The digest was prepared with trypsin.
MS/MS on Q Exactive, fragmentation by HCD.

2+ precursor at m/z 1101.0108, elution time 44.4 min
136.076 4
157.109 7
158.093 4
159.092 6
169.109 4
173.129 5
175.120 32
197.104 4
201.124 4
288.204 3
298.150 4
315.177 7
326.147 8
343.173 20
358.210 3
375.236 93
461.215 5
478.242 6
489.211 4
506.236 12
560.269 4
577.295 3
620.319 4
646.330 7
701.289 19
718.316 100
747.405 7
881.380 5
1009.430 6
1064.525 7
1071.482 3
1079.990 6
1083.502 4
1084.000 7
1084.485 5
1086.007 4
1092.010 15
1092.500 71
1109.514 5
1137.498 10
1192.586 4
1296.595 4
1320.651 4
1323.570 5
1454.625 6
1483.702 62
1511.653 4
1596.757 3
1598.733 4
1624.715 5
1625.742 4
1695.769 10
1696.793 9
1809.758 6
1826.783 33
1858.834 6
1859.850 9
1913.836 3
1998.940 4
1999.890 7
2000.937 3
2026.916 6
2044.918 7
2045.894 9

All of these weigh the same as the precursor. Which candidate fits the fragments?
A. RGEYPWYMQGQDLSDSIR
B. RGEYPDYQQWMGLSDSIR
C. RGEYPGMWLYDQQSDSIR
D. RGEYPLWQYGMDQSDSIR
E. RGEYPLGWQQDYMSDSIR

Option B. Looking at matched b and y ions, we get 15 for A, 26 for B, 14 for C, 14 for D and 14 for E.

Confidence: confident, 99%
Peak annotations:
m/z 175.120: y1
m/z 288.204: y2
m/z 375.236: y3
m/z 577.295: y5
m/z 747.405: y7
m/z 1064.525: y9
m/z 1192.586: y10
m/z 1320.651: y11
m/z 1483.702: y12
m/z 1598.733: y13
m/z 1695.769: y14
m/z 1858.834: y15
m/z 2044.918: y17
m/z 343.173: b3
m/z 506.236: b4
m/z 718.316: b6
m/z 881.380: b7
m/z 1009.430: b8
m/z 1137.498: b9
m/z 1323.570: b10
m/z 1454.625: b11
m/z 1511.653: b12
m/z 1624.715: b13
m/z 1826.783: b15
m/z 1913.836: b16
m/z 2026.916: b17
m/z 157.109: y1-H2O
m/z 158.093: y1-NH3
m/z 358.210: y3-NH3
m/z 560.269: y5-NH3
m/z 197.104: b2-NH3
m/z 326.147: b3-NH3
m/z 489.211: b4-NH3
m/z 701.289: b6-NH3
m/z 1809.758: b15-NH3
m/z 315.177: a3
m/z 478.242: a4
m/z 1092.010: parent-H2O²⁺
m/z 1092.500: parent-NH3²⁺
m/z 173.129: int. LS-CO
m/z 201.124: int. LS
m/z 136.076: imm Y
m/z 159.092: imm W
m/z 1859.850: y15 13C